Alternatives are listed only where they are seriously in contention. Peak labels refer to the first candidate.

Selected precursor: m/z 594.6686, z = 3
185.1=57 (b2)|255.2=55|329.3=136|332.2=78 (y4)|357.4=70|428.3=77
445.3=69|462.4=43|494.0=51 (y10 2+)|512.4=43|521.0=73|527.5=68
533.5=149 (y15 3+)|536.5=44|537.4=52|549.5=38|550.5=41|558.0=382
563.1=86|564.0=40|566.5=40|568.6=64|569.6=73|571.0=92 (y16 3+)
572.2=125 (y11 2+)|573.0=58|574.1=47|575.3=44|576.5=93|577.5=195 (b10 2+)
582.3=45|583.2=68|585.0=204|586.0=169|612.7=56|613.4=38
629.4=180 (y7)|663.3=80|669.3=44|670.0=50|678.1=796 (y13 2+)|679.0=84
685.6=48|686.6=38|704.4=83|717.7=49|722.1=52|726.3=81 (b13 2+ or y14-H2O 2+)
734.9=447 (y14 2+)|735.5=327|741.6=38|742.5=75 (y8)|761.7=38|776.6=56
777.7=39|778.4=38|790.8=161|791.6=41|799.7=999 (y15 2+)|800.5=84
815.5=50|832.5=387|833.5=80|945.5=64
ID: ALENPDRPFLAILGGAK
Confidence in the match: confident
Modifications: none
Error: +0.2 ppm
Explained intensity: 44%
Backbone bonds with an ion: 9 of 16
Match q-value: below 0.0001
Stretches of unproven order: P5-D6, P8-F9, A11-L13, G14-K17

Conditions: The biological material was derived from Magallana gigas. Conditions of this sample: material: gill mitochondria; extract: phosphoprotein-enriched mitochondrial proteins. enzyme=trypsin. Expect fragment mass errors of up to 0.5 m/z.